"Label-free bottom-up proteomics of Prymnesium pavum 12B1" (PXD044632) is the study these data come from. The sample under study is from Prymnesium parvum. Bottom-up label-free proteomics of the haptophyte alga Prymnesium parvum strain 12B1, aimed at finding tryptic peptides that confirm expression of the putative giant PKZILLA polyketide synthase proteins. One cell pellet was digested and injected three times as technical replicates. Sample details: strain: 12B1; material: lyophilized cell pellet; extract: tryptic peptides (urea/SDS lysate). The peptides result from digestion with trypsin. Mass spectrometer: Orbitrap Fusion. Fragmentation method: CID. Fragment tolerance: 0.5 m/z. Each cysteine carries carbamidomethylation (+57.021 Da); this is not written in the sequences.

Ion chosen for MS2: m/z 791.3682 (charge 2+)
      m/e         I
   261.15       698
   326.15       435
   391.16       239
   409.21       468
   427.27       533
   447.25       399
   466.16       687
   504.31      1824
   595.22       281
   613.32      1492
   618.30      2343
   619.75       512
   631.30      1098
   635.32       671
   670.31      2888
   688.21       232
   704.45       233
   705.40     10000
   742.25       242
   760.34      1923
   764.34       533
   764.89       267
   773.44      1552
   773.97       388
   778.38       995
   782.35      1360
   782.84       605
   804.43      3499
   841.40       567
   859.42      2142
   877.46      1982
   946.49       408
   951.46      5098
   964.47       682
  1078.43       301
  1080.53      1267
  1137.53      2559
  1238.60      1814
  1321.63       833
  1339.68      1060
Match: EITTGEFVSNGGEGGK, very strong, 99%
Modified residues: none; Chemical formula: C66H104N18O27; Monoisotopic mass: 1580.7318 Da; Error: -6.3 ppm; Matched intensity: 87%; Cleavages seen: 11 of 15; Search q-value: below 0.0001; Source protein: Uric acid-xanthine permease (AB1Y20_021049, A0AB34JK83); Stretches of unproven order: E1-I2, G12-E13, G14-K16
Identified fragments: 261.15 (y3), 447.25 (y5), 504.31 (y6), 618.30 (y7), 705.40 (y8), 804.43 (y9), 951.46 (y10), 1080.53 (y11), 1137.53 (y12), 1238.60 (y13), 619.75 (y13 2+), 1339.68 (y14), 670.31 (y14 2+), 631.30 (b6), 778.38 (b7), 877.46 (b8), 964.47 (b9), 1078.43 (b10), 1321.63 (b13), 326.15 (b3-H2O), 427.27 (b4-H2O), 613.32 (b6-H2O), 760.34 (b7-H2O), 859.42 (b8-H2O), 946.49 (b9-H2O), 782.35 (prec-H2O 2+)